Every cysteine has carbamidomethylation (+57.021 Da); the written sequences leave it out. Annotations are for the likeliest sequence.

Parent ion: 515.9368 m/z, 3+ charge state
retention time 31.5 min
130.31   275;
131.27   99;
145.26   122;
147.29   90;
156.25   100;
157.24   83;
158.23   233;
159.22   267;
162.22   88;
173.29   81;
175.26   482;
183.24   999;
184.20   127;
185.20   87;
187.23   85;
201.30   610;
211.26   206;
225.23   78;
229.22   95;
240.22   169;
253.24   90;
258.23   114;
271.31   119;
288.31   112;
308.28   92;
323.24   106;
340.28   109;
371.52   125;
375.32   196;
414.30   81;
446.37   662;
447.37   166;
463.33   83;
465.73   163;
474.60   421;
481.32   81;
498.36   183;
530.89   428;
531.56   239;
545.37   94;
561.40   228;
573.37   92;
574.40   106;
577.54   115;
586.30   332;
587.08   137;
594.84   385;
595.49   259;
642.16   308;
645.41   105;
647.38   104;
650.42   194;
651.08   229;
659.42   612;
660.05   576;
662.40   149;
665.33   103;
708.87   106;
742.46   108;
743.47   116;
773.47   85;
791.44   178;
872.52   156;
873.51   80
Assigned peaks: 446.37 [y4]; 659.42 [y11^2]; 201.30 [a2]; 175.26 [y1]; 530.89 [y9^2]; 474.60 [y8^2]; 594.84 [y10^2]; 586.30 [b10^2]; 561.40 [y5]; 375.32 [y3]; 791.44 [y7]; 447.37 [y4 13C]; 662.40 [y6]; 577.54 [b10-H2O^2]; 288.31 [y2]; 708.87 [y12^2]; 645.41 [y6-NH3]; 229.22 [b2]
Sequences that fit:
1. EVEQLRETDASLR, high, 99%
Mods: none
Theoretical neutral mass: 1544.7794 Da
Error: +5.9 ppm
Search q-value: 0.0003
Measured neutral mass: 1544.789 Da

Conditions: Taxon: Trypanosoma brucei. Digestion enzyme: trypsin. Instrument: Orbitrap Fusion Lumos; fragmentation: HCD. Fragments were measured at unit resolution, so match them within 0.5 m/z.